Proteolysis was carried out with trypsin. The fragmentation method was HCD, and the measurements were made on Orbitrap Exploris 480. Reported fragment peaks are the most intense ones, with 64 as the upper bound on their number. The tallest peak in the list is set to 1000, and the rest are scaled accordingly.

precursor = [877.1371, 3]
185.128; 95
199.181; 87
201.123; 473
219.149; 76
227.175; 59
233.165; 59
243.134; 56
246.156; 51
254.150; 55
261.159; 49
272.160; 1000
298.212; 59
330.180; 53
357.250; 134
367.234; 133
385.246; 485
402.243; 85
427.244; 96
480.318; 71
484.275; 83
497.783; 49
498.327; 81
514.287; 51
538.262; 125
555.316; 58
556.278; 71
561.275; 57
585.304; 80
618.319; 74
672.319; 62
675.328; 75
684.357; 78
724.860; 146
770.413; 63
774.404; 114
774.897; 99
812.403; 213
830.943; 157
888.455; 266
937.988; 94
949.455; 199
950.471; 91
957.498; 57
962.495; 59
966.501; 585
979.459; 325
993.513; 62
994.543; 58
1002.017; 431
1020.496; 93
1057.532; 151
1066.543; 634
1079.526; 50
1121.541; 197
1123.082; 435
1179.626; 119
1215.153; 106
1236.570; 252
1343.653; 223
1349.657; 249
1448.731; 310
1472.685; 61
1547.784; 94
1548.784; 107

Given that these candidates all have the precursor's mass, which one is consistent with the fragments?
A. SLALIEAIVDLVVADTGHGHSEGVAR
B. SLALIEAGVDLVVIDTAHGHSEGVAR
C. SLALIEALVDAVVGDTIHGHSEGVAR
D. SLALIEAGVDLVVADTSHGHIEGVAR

Choice B (SLALIEAGVDLVVIDTAHGHSEGVAR). Series b and y, matched ions: 15 for A, 28 for B, 15 for C and 22 for D.

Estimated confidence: very high
Ions assigned:
272.16 → b3
1066.54 → y21(2+)
966.50 → y19(2+)
385.25 → b4
201.12 → b2
1123.08 → y22(2+)
1002.02 → y20(2+)
1448.73 → y14
888.46 → y17(2+)
1236.57 → y12
1349.66 → y13
812.40 → y8
949.46 → y9
1121.54 → y11
830.94 → y16(2+)
1057.53 → y21-H2O(2+)
724.86 → y14(2+)
357.25 → a4
367.23 → b4-H2O
1179.63 → y23(2+)
774.40 → y15(2+)
1548.78 → y15 iso1
1215.15 → y24(2+)
185.13 → int(LA)
937.99 → y18(2+)
1547.78 → y15
1020.50 → y10
199.18 → int(LI-CO)
402.24 → y4
498.33 → b5
675.33 → y13(2+)
618.32 → y6
480.32 → b5-H2O
993.51 → y20-NH3(2+)
227.18 → int(LI)
298.21 → int(LAL)
957.50 → y19-H2O(2+)
561.28 → y11(2+)
243.13 → int(IE)
254.15 → b3-H2O
246.16 → y2